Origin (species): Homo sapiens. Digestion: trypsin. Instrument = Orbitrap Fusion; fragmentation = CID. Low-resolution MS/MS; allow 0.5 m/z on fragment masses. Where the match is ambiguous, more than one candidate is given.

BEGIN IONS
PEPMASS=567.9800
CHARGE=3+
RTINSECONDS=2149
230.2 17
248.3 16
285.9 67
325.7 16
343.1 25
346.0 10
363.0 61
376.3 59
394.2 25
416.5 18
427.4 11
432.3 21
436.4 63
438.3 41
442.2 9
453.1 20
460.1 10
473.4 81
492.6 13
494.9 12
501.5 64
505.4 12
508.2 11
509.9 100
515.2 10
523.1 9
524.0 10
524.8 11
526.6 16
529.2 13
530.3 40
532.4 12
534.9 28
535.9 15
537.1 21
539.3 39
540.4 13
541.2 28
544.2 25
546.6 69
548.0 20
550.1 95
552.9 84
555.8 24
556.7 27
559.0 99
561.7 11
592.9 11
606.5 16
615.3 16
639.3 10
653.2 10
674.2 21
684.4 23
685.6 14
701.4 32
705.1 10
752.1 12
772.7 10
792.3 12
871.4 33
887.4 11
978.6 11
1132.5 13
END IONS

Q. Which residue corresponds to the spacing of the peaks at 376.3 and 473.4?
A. The gap equals 97.1 and corresponds to proline (P), which has a residue mass of 97.1.

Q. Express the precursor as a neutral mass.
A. Neutral mass: 1700.918 Da; formula: (m/z − 1.00728) × 3.

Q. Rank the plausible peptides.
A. (tmt)-DDIQK(ac)M(ox)NPPK(tmt) (firm, 99%)

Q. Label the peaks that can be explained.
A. [(285.9, "y3^2"), (376.3, "y1"), (416.5, "y5^2"), (427.4, "b5-H2O^2"), (432.3, "a2"), (436.4, "b5^2"), (442.2, "b2-H2O"), (460.1, "b2"), (473.4, "y2"), (501.5, "y6^2"), (509.9, "b6^2"), (606.5, "b8-H2O^2"), (615.3, "b8^2"), (684.4, "y4"), (701.4, "b4"), (871.4, "b5"), (1132.5, "b7")]

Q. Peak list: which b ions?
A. b2, b4, b5, b6, b7 and b8.

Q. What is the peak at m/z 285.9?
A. Peak m/z 285.9 -> y3^2: the last 3 residues (PPK), charge 2+.

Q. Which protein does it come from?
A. Myosin-10 (MYH10, P35580), residues 74 to 83; the same sequence is also encoded elsewhere (other genes: 2).

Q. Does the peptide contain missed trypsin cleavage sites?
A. No site was missed.